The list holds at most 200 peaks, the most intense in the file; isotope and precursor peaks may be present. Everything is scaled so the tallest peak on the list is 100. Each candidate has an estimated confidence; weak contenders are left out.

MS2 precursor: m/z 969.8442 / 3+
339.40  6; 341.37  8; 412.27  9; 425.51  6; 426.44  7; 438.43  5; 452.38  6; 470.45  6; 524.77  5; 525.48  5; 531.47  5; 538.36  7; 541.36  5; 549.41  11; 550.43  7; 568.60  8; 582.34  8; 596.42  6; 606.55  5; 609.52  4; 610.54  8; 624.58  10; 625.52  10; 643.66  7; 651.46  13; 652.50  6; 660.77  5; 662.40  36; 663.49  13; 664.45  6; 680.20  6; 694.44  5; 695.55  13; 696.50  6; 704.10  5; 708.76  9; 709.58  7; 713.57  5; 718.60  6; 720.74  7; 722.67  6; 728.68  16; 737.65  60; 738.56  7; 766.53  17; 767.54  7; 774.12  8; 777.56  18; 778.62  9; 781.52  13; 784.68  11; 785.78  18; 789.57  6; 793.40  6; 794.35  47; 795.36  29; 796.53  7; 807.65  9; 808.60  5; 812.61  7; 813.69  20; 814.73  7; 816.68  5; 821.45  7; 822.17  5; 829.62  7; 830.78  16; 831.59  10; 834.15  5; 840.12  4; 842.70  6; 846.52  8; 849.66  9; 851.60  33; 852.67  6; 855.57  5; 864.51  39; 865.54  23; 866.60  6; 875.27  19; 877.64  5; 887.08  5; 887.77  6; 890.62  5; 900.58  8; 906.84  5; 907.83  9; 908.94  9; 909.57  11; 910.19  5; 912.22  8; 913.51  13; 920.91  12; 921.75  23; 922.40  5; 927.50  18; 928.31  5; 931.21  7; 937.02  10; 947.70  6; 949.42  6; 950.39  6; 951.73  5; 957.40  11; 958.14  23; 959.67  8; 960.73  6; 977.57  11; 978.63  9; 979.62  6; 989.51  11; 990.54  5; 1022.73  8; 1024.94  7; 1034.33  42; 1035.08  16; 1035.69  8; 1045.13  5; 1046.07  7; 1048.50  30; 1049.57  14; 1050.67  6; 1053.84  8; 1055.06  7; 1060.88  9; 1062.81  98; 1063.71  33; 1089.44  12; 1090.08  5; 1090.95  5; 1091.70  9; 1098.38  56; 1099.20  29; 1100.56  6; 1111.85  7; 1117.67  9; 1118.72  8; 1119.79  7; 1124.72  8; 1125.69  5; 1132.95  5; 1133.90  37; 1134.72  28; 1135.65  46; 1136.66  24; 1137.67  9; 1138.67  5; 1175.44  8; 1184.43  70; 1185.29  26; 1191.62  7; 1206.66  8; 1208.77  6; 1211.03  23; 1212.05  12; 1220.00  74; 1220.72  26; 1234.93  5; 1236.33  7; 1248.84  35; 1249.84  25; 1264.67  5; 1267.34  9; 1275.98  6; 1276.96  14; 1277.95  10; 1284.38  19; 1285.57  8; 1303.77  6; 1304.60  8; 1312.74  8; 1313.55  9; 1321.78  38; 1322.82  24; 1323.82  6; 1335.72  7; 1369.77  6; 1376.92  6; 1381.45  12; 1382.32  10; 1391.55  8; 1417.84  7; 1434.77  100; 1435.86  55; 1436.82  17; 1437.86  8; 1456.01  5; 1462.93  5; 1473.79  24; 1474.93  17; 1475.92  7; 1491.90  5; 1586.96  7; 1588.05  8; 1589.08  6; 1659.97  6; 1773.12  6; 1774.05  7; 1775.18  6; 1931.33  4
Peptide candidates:
1) IADALASAAGHLDDLPGALSALSDLHAH[Carbamidomethyl]K	50%
2) IADALASAAGHLDDLPGALSALSDLH[Carbamidomethyl]AHK	35%
3) other	15%
Protein's organism: Mus musculus
Identified fragments, assuming the first:
  341.37 y2
  412.27 y3
  549.41 y4
  662.40 y5
  777.56 y6
  864.51 y7
  977.57 y8
  1048.50 y9
  1135.65 y10
  1473.79 y14
  737.65 y14^2
  1586.96 y15
  794.35 y15^2
  851.60 y16^2
  1034.33 y19^2
  1062.81 y20^2
  1098.38 y21^2
  1133.90 y22^2
  713.57 b8
  1091.70 b12
  1206.66 b13
  1321.78 b14
  1434.77 b15
  1659.97 b18
  830.78 b18^2
  1773.12 b19
  887.08 b19^2
  1022.73 b22^2
  1284.38 b27^2
  1381.45 b28^2
  1117.67 y10-18
  766.53 b16^2 or b9-18
  1248.84 b26^2 or y11
  663.49 y5 13C
  778.62 y6 13C
  865.54 y7 13C
  1049.57 y9 13C
  1136.66 y10 13C
  1322.82 b14 13C
  1435.86 b15 13C
  1474.93 y14 13C
  1588.05 y15 13C
  1774.05 b19 13C

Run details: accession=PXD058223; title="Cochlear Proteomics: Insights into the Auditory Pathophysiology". Organism: Mus musculus. Sample details: strain: BALB/c; material: cochlea. Digestion: trypsin. Run on LTQ Orbitrap Velos, fragmented with CID. Expect fragment mass errors of up to 0.5 m/z.